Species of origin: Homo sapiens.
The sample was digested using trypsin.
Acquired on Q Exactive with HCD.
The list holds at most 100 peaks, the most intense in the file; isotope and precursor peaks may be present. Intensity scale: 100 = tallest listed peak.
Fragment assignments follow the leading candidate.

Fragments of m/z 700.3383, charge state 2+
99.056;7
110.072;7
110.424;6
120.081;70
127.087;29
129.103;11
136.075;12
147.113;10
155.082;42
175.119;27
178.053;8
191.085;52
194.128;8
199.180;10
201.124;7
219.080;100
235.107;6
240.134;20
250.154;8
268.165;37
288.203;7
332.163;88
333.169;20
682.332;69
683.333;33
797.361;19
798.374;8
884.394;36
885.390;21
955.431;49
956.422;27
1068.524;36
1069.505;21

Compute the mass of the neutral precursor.
1398.662 Da, which is the difference m/z − 1.00728 multiplied by 2.

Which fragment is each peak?
175.119 is y1, 288.203 is y2, 682.332 is y5, 797.361 is y6, 884.394 is y7, 955.431 is y8, 1068.524 is y9, 219.080 is b2, 332.163 is b3, 155.082 is b2-CH4SO, 268.165 is b3-CH4SO, 191.085 is a2, 120.081 is imm(F), 333.169 is b3 iso1, 683.333 is y5 iso1, 885.390 is y7 iso1

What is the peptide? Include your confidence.
M(ox)ALLASN(deam)SC(cam)FIR (almost certain)

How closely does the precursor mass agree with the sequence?
The m/z should be 700.3391 in theory, so the error is -1.1 ppm.